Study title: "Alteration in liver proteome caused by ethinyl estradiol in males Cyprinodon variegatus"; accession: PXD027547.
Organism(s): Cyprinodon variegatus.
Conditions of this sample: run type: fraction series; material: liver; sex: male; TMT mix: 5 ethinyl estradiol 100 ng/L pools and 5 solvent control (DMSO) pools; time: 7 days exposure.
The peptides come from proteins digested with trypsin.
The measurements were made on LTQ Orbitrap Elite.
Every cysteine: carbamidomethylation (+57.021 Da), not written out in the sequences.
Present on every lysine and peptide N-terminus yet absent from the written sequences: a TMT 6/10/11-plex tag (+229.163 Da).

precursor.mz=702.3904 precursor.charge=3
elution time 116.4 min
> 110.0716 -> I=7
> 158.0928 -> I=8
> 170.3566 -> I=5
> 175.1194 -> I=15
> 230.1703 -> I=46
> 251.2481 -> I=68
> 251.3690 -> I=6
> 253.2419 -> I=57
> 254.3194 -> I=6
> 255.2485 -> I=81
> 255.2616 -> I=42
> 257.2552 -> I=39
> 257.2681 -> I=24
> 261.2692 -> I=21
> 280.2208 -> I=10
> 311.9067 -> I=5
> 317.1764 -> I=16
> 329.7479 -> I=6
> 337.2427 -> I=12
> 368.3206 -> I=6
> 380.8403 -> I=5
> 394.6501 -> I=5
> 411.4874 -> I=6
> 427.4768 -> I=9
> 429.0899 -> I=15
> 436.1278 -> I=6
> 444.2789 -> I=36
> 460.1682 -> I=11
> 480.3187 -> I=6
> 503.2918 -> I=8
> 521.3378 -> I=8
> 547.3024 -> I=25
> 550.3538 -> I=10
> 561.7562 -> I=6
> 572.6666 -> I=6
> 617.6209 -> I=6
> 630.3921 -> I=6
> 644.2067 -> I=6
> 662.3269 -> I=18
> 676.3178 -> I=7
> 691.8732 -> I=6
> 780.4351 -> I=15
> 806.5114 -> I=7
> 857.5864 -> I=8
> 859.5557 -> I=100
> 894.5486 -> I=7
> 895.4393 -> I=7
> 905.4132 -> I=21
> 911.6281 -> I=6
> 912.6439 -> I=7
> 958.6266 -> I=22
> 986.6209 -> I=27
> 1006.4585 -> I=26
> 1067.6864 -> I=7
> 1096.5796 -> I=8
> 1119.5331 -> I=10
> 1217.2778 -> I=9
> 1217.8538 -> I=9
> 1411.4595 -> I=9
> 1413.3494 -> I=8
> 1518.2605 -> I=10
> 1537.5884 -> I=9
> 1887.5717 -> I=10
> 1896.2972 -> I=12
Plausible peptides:
#1 KNWVITGADDMQIR, 99%
Modified residues: only the fixed ones; Molecular formula: C87[13C]8H155N23[15N]2O26S; Intensity explained: 35%; Backbone bonds with an ion: 7 of 13; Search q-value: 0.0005; Residues the ladder does not order: K1-W3, G7-D9, M11-I13
Interpreted peaks:
mz,ion
175.1194,y1+ +R
547.3024,y4+ +MQI
662.3269,y5+ +D
905.4132,y8+ +GAD
1006.4585,y9+ +T
1119.5331,y10+ +I
444.2789,b3++ +KNW
986.6209,b4+ +V
550.3538,b5++ +I
158.0928,y1-NH3+
859.5557,a3+
958.6266,a4+
230.1703,tag ion